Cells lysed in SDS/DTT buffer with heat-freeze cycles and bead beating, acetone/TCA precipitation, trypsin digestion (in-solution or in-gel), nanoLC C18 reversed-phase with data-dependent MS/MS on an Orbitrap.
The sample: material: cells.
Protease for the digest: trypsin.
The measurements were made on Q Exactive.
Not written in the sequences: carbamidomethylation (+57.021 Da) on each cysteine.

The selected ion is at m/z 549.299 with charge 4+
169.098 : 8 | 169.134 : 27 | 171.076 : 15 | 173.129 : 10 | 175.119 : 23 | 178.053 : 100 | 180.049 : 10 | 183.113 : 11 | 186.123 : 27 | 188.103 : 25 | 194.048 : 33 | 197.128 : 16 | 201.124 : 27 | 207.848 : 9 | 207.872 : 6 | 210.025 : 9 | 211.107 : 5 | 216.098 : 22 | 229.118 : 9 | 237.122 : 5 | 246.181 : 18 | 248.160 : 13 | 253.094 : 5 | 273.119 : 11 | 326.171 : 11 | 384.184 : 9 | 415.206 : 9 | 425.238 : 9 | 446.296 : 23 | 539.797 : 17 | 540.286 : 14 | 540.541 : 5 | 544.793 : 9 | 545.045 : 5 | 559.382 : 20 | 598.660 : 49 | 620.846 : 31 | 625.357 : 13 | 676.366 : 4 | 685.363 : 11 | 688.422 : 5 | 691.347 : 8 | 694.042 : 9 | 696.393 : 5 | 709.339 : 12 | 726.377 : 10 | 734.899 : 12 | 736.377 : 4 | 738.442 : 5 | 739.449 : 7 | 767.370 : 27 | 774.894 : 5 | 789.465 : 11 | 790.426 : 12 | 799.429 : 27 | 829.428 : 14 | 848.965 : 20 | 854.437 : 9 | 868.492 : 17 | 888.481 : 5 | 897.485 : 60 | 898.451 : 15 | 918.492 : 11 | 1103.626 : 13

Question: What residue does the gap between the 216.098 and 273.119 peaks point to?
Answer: Peak-to-peak difference 57.021; matches glycine (G), residue mass 57.021.

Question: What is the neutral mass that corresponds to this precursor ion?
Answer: 2193.167 Da = 4 × (m/z − 1.00728).

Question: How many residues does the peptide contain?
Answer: Residues: 20.

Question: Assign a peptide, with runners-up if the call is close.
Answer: NTGKPVEVEHGKETEISLVK (prob. 99%)

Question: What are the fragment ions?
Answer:
- PV-CO internal, 169.134
- IS-CO internal, 173.129
- IS-H2O internal, 183.113
- GK internal, 186.123
- a2, 188.103
- PV internal, 197.128
- IS internal, 201.124
- VE-H2O internal, 211.107
- b2, 216.098
- VE internal, 229.118
- y2, 246.181
- b3, 273.119
- PVE internal, 326.171
- b4-NH3, 384.184
- PVEV internal, 425.238
- y4, 446.296
- precursor-H2O++++, 544.793
- precursor-NH3++++, 545.045
- y5, 559.382
- y16+++, 598.660
- y11++, 620.846
- y12-H2O++, 676.366
- y12++, 685.363
- y6, 688.422
- y19+++, 694.042
- b7-NH3, 709.339
- b7, 726.377
- y13++, 734.899
- y7, 789.465
- y14-H2O++, 790.426
- y14++, 799.429
- y15++, 848.965
- y16-H2O++, 888.481
- y16++, 897.485
- y10, 1103.626

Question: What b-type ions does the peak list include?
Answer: b2, b3 and b7.

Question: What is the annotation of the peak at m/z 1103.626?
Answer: Ion: y10. m/z: 1103.626. Corresponds to the last 10 residues (GKETEISLVK), charge 1+.